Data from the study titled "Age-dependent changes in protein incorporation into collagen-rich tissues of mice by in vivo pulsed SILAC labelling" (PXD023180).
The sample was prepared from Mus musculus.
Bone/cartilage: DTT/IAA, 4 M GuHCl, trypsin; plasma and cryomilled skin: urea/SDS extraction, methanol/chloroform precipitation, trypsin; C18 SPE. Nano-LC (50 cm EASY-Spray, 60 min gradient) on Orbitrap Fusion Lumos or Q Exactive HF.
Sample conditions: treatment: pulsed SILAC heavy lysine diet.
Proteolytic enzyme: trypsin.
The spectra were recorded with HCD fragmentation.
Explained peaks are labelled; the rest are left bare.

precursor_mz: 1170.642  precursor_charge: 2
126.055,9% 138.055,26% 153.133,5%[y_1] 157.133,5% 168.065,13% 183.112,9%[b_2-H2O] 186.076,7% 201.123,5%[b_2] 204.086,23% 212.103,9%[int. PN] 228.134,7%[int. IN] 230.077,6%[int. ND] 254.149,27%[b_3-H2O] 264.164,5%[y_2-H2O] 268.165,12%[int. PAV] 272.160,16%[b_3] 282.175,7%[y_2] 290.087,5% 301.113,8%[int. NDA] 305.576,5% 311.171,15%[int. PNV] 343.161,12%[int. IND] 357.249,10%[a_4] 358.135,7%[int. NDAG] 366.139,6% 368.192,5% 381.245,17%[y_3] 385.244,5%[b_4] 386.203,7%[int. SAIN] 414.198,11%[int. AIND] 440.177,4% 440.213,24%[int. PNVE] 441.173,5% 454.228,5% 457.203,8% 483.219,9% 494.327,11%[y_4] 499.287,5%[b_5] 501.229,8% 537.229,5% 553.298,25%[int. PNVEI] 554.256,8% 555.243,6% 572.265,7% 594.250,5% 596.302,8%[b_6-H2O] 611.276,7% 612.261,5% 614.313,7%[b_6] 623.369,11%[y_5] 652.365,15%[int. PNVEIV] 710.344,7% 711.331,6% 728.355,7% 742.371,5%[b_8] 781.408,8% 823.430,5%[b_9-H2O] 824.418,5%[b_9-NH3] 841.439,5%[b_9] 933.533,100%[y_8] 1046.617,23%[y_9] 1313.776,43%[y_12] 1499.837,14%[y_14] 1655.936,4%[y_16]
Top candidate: ISAINDAGVGEPAVIPNVEIVEK[Label:13C(6)]
Reliability: 99%
Competing matches: -
Modified residues: a heavy SILAC label on K23
Chemical formula: C97[13C]6H172N26O35
Calculated monoisotopic mass: 2339.2680 Da
Cleavages seen: 16 of 22
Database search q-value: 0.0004
Protein match: Titin (Ttn, A2ASS6)
Position in protein: 22537-22559
Organism: Mus musculus
Precursor neutral mass: 2339.269 Da
Stretches of unproven order: I1-S2, G10-E11, P12-V14, P16-V18